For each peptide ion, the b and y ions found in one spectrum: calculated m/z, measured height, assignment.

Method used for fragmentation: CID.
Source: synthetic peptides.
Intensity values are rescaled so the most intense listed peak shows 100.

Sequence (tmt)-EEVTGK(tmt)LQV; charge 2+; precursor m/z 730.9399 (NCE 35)
359.213		17.0 b1+
487.316		2.0 y7++
488.255		43.0 b2+
551.829		61.0 b6++
587.324		25.0 b3+
608.371		51.0 b7++
672.400		100.0 b8++
688.371		15.0 b4+
716.487		5.0 y4+
745.393		4.0 b5+
773.508		24.0 y5+
874.556		40.0 y6+
973.624		31.0 y7+
1102.667		27.0 y8+
1215.735		3.0 b7+

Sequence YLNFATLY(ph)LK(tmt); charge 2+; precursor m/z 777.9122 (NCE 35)
277.155		2.0 b2+
376.276		67.0 y1+
391.198		11.0 b3+
473.764		7.0 y5++
489.360		53.0 y2+
509.283		2.0 y6++
538.266		9.0 b4+
582.817		4.0 y7++
609.303		28.0 b5+
639.838		19.0 y8++
696.380		6.0 y9++
710.351		12.0 b6+
732.389		97.0 y3+
823.435		13.0 b7+
845.474		43.0 y4+
946.521		100.0 y5+
1017.558		34.0 y6+
1066.464		21.0 b8+
1164.627		11.0 y7+
1179.549		37.0 b9+
1278.670		2.0 y8+

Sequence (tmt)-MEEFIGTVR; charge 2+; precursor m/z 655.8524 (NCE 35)
274.187		5.0 y2+
361.211		26.0 b1+
375.235		4.0 y3+
432.257		16.0 y4+
490.253		58.0 b2+
545.341		21.0 y5+
619.296		77.0 b3+
692.409		73.0 y6+
766.364		100.0 b4+
821.452		62.0 y7+
879.448		73.0 b5+
936.470		40.0 b6+
950.494		55.0 y8+
1037.517		42.0 b7+
1136.586		29.0 b8+

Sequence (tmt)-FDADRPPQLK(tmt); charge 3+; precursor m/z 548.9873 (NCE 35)
188.642		2.0 y1++
357.739		13.0 y4++
376.276		30.0 y1+
377.239		15.0 b1+
406.266		64.0 y5++
417.719		61.0 b5++
484.316		84.0 y6++
489.360		29.0 y2+
492.266		78.0 b2+
514.772		2.0 b7++
541.830		5.0 y7++
563.303		10.0 b3+
577.348		100.0 y8++
617.418		10.0 y3+
634.862		40.0 y9++
678.330		56.0 b4+
714.471		19.0 y4+
811.524		49.0 y5+
834.431		8.0 b5+

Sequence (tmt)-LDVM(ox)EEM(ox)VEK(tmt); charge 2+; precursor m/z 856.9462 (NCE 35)
343.254		17.9 b1+
376.276		43.6 y1+
458.281		100.0 b2+
505.318		25.6 y2+
557.350		25.6 b3+
604.387		12.8 y3+
704.385		10.3 b4+
751.422		17.9 y4+
833.428		21.8 b5+
880.465		15.4 y5+
962.470		20.5 b6+
1009.507		10.3 y6+
1109.506		5.1 b7+
1156.543		15.4 y7+
1208.574		9.0 b8+
1255.611		35.9 y8+
1337.617		25.6 b9+
1370.638		19.2 y9+

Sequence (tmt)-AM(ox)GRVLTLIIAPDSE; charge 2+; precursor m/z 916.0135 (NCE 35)
447.172		41.4 y4+
448.243		6.9 b2+
518.209		27.6 y5+
544.328		13.8 b8++
600.870		31.0 b9++
657.412		62.1 b10++
661.365		62.1 b4+
692.931		86.2 b11++
741.457		3.4 b12++
744.377		31.0 y7+
798.971		100.0 b13++
842.487		20.7 b14++
873.518		3.4 b6+
974.565		3.4 b7+
1087.650		10.3 b8+
1200.734		20.7 b9+
1313.818		31.0 b10+
1383.784		3.4 y13+
1384.855		44.8 b11+

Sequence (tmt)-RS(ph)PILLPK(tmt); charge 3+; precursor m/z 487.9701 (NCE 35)
237.168		3.0 y2++
277.138		6.0 b2++
325.665		2.0 b3++
376.276		10.0 y1+
382.207		25.0 b4++
386.271		2.0 b1+
438.749		50.0 b5++
455.320		100.0 y6++
473.328		54.0 y2+
495.291		14.0 b6++
553.270		1.0 b2+
586.413		25.0 y3+
699.497		16.0 y4+
909.633		2.0 y6+

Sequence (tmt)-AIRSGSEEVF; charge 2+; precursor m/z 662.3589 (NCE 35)
265.155		1.0 y2+
301.207		4.0 b1+
401.243		2.0 b6++
414.291		5.0 b2+
465.764		20.0 b7++
512.259		2.0 y9++
530.285		100.0 b8++
570.393		2.0 b3+
579.819		28.0 b9++
910.427		4.0 y8+
930.521		2.0 b7+
1023.511		5.0 y9+
1059.563		8.0 b8+
1158.632		2.0 b9+

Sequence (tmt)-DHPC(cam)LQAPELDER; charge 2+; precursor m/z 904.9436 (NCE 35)
304.162		61.0 y2+
345.197		52.0 b1+
419.188		2.0 y3+
482.256		55.0 b2+
490.745		2.0 b6++
526.263		1.0 b7++
532.273		13.0 y4+
574.790		1.0 b8++
579.309		2.0 b3+
639.311		4.0 b9++
661.315		4.0 y5+
664.319		6.0 y11++
695.853		1.0 b10++
732.849		9.0 y12++
739.339		5.0 b4+
753.366		2.0 b11++
758.368		39.0 y6+
817.888		6.0 b12++
829.405		32.0 y7+
852.424		14.0 b5+
957.464		8.0 y8+
980.482		33.0 b6+
1051.519		44.0 b7+
1070.548		17.0 y9+
1148.572		2.0 b8+
1230.578		9.0 y10+
1277.615		18.0 b9+
1327.631		100.0 y11+
1390.699		5.0 b10+
1464.690		53.0 y12+
1505.726		82.0 b11+
1634.768		12.0 b12+